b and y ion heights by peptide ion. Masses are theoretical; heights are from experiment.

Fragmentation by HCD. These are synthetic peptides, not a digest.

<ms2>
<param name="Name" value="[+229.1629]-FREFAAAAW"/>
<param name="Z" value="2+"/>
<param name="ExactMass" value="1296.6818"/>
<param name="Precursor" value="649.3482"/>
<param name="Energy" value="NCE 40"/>
<mz_values>205.097 276.134 377.239 405.229 440.748 476.266 511.785 547.303 662.382 809.451 880.488 921.458 951.525 1022.562 1093.599</mz_values>
<intensity_values>100 37 9 16 44 93 66 13 5 5 17 3 26 20 4</intensity_values>
<assignment>"y1" "y2" "b1" "b4^2" "b5^2" "b6^2" "b7^2" "b8^2" "b3" "b4" "b5" "y8" "b6" "b7" "b8"</assignment>
</ms2>

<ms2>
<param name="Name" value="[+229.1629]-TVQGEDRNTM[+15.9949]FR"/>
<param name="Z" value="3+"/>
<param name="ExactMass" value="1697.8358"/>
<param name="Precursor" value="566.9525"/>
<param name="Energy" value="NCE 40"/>
<mz_values>175.119 322.187 331.218 420.711 430.286 469.223 508.272 558.345 565.294 570.270 615.366 615.817 684.313 689.335 744.409 762.869 859.436</mz_values>
<intensity_values>100 32 57 9 84 4 32 42 16 6 35 26 5 8 38 3 46</intensity_values>
<assignment>"y1" "y2" "b1" "y6^2" "b2" "y3" "b7^2" "b3" "b8^2" "y4" "b4" "b9^2" "y5" "b10^2" "b5" "b11^2" "b6"</assignment>
</ms2>

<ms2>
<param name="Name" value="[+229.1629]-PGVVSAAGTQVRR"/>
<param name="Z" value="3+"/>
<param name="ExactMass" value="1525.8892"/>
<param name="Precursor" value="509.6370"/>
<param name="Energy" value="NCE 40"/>
<mz_values>175.119 215.648 330.201 331.220 358.712 384.244 394.230 429.749 473.265 483.313 522.799 572.333 582.381 600.844 659.395 669.413 676.896 716.416 740.450 787.453 811.488 858.490 868.509 945.522 1044.591</mz_values>
<intensity_values>100 2 2 5 3 27 4 5 9 69 7 2 27 6 4 27 14 10 15 6 4 5 5 12 9</intensity_values>
<assignment>"y1" "y3^2" "y5^2" "y2" "y6^2" "b2" "y7^2" "y8^2" "y9^2" "b3" "y10^2" "y11^2" "b4" "y12^2" "y5" "b5" "b12^2" "y6" "b6" "y7" "b7" "y8" "b8" "y9" "y10"</assignment>
</ms2>